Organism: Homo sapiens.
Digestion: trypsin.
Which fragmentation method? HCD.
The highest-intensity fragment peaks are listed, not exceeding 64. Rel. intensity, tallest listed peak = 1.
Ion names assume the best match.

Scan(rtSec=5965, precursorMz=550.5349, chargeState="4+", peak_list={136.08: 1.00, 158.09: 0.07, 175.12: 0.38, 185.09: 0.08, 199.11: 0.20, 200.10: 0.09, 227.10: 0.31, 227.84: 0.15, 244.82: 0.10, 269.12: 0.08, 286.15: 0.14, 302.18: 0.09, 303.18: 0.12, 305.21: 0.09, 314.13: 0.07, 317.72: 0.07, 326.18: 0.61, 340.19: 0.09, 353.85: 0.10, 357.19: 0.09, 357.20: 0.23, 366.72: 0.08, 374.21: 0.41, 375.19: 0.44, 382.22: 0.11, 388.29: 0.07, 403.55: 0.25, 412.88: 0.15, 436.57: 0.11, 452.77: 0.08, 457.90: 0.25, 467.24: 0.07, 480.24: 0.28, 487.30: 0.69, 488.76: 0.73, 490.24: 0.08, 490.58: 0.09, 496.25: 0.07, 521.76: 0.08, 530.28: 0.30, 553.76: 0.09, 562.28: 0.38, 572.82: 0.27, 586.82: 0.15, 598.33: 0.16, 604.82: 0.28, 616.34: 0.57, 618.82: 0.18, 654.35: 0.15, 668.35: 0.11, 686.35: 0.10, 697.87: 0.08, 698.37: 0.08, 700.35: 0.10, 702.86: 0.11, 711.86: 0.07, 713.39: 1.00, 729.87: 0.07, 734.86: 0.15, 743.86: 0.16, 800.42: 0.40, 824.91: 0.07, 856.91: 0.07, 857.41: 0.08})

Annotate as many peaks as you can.
- y1, 175.12
- y2, 303.18
- y3, 374.21
- y4, 487.30
- y5, 616.34
- y6, 713.39
- y6++, 357.20
- y7, 800.42
- b3++, 366.72
- b3+++, 244.82
- b5++, 488.76
- b5+++, 326.18
- b6++, 562.28
- b6+++, 375.19
- b7++, 618.82
- b7+++, 412.88
- b8++, 700.35
- b8+++, 467.24
- b9++, 743.86
- b9+++, 496.25
- b11++, 856.91
- y1-NH3, 158.09
- y2-NH3, 286.15
- y3-NH3, 357.19
- y5-H2O, 598.33
- y9-NH3++, 530.28
- b5-NH3++, 480.24
- b6-NH3++, 553.76
- b9-H2O++, 734.86
- int. SP, 185.09
- int. PE-CO, 199.11
- int. AQ, 200.10
- int. PE, 227.10
- int. SPE, 314.13
- int. PEL, 340.19
- immonium Y, 136.08
- intact tag, 305.21
- b11++ 13C, 857.41

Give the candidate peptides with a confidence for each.
[TMTpro]-RRDEDM[Oxidation]LYSPELAQR
Est. probability: 99%

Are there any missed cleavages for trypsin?
It contains 2, located after R1 and R2.